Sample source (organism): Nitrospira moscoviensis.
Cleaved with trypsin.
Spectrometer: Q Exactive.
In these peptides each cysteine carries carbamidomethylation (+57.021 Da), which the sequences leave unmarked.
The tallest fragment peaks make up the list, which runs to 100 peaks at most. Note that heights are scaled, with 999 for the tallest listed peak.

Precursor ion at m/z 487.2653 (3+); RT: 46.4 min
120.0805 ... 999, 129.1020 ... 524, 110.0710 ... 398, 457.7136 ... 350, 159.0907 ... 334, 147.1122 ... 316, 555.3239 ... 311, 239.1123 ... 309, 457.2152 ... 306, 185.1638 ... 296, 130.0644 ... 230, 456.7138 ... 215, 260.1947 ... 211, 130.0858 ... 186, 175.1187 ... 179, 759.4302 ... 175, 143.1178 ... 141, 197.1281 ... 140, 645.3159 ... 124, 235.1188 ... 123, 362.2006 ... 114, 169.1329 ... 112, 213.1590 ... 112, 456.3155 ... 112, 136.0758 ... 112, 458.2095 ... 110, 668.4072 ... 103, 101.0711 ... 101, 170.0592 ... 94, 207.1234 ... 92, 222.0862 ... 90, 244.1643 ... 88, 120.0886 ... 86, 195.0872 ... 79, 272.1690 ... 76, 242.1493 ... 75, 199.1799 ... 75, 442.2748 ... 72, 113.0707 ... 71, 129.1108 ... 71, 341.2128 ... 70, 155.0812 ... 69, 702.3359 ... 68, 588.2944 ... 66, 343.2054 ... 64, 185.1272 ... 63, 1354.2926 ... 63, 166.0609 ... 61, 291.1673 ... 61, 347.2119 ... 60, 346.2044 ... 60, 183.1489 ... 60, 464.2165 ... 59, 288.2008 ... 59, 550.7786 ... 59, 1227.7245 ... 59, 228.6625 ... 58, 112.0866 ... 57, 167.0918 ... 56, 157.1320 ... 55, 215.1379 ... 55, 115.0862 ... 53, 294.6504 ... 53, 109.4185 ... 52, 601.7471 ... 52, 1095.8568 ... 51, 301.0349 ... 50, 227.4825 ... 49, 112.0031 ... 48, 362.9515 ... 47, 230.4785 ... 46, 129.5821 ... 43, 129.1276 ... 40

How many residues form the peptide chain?
Number of residues: 14.

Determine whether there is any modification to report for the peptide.
No, there is none to report.

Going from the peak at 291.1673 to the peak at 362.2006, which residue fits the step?
A difference of 71.0333 is observed; it matches alanine (A), residue mass 71.0371.

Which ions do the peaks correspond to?
147.1122 y1; 291.1673 y3; 362.2006 y4; 588.2944 y6; 294.6504 y6²⁺; 645.3159 y7; 555.3239 b5; 668.4072 b6; 129.1020 y1-H2O; 130.0858 y1-NH3; 112.0866 immonium R-NH3; 120.0805 immonium F

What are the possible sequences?
- GRVIEIFGPEASGK - 99%

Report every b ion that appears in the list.
b5 and b6.

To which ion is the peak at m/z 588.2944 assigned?
m/z 588.2944 is identified as y6, representing the last 6 residues (PEASGK), charge 1+.